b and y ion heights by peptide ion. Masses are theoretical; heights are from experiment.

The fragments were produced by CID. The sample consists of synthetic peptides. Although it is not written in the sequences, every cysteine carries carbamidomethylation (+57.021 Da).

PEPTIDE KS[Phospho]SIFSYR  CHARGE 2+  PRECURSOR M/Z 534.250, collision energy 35
175.119 12 y1
296.101 19 b2
338.182 14 y2
383.133 3 b3
386.703 1 y6++
425.214 51 y3
447.194 3 b7++
470.202 8 y7++
496.217 9 b4
572.283 70 y4
643.285 8 b5
685.367 29 y5
730.317 4 b6
772.399 100 y6
893.380 7 b7
939.397 44 y7

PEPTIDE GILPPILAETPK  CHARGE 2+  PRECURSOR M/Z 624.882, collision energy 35
284.197 6 b3
474.256 2 y4
483.287 100 y9++
539.829 27 y10++
545.293 1 y5
868.514 2 y8
965.567 29 y9
1078.651 2 y10

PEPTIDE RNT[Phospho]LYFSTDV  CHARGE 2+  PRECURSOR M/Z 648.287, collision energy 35
233.113 19 y2
271.151 3 b2
334.161 14 y3
421.193 29 y4
438.194 9 b6++
452.165 13 b3
481.710 12 b7++
532.234 15 b8++
565.249 37 b4
568.261 80 y5
589.748 97 b9++
728.313 100 b5
731.325 33 y6
844.409 5 y7
875.381 78 b6
962.413 18 b7
1025.423 4 y8
1063.461 13 b8
1139.466 3 y9
1178.488 12 b9

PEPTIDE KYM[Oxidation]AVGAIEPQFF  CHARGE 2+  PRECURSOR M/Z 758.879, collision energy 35
313.155 9 y2
439.201 3 b3
441.213 3 y3
490.250 1 b9++
510.238 5 b4
538.266 87 y4
538.776 28 b10++
602.805 4 b11++
609.307 41 b5
666.328 6 b6
667.309 52 y5
676.339 46 b12++
737.365 20 b7
780.393 5 y6
850.449 57 b8
851.430 34 y7
908.451 35 y8
979.492 100 b9
1007.520 6 y9
1076.544 2 b10
1078.557 4 y10
1204.603 18 b11
1225.592 1 y11

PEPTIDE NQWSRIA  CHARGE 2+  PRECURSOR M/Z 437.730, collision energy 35
203.139 5 y2
243.109 45 b2
336.664 8 b5++
359.240 7 y3
380.709 15 y6++
393.206 26 b6++
429.188 44 b3
446.272 29 y4
516.220 3 b4
632.352 100 y5
672.321 14 b5
785.405 1 b6

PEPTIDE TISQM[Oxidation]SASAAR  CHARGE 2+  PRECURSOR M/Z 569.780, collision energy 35
175.119 2 y1
215.139 9 b2
246.156 3 y2
302.171 2 b3
317.193 4 y3
404.225 12 y4
419.198 4 y8++
430.230 3 b4
462.714 100 y9++
475.262 6 y5
519.256 1 y10++
562.294 9 y6
577.265 1 b5
709.330 23 y7
735.334 1 b7
822.366 1 b8
837.388 5 y8
893.403 1 b9
924.420 62 y9
964.440 2 b10

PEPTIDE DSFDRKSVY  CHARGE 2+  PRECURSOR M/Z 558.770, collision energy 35
182.081 6 y1
203.066 7 b2
281.150 7 y2
326.692 6 y5++
350.135 4 b3
368.182 4 y3
375.182 3 b6++
384.206 6 y6++
418.698 11 b7++
457.740 25 y7++
465.162 9 b4
468.233 31 b8++
496.277 4 y4
501.256 100 y8++
621.263 5 b5
652.378 32 y5
749.358 30 b6
767.405 12 y6
836.390 9 b7
914.473 4 y7
935.458 5 b8

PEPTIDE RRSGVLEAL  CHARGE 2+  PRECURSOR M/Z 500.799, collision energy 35
203.139 5 y2
229.135 1 b4++
278.669 2 b5++
313.210 4 b2
335.211 12 b6++
400.242 100 b3
435.251 22 b8++
457.263 2 b4
556.331 2 b5
669.415 2 b6
798.458 1 b7
844.489 1 y8
869.495 1 b8

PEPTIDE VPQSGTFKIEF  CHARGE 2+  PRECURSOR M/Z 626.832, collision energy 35
197.128 1 b2
295.129 4 y2
325.187 3 b3
408.213 2 y3
412.219 4 b4
421.226 2 y7++
423.229 1 b8++
469.241 3 b5
479.771 3 b9++
528.772 5 y9++
536.308 5 y4
544.293 41 b10++
570.288 2 b6
577.298 100 y10++
683.376 4 y5
717.357 5 b7
784.424 4 y6
841.445 10 y7
845.452 11 b8
928.477 15 y8
958.536 20 b9
1056.536 7 y9
1087.578 8 b10
1153.589 1 y10

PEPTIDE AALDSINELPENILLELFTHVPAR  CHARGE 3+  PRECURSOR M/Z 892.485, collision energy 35
343.209 2 y3
371.193 2 b4
458.225 2 b5
571.309 3 b6
680.384 2 y6
685.352 2 b7
814.394 5 b8
827.452 1 y7
874.988 36 y15++
927.478 4 b9
931.530 28 y16++
996.052 15 y17++
1053.073 100 y18++
1109.615 19 y19++
1153.573 24 b11
1210.645 23 y21++
1267.616 3 b12

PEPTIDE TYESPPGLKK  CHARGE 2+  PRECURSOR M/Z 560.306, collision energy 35
265.118 46 b2
275.208 4 y2
320.213 2 y6++
363.729 2 y7++
388.292 2 y3
394.161 16 b3
428.250 14 y8++
445.313 4 y4
481.193 14 b4
487.253 2 b9++
509.782 24 y9++
542.366 32 y5
578.246 2 b5
639.419 65 y6
675.298 1 b6
726.451 83 y7
732.320 1 b7
845.404 10 b8
855.493 100 y8
973.499 6 b9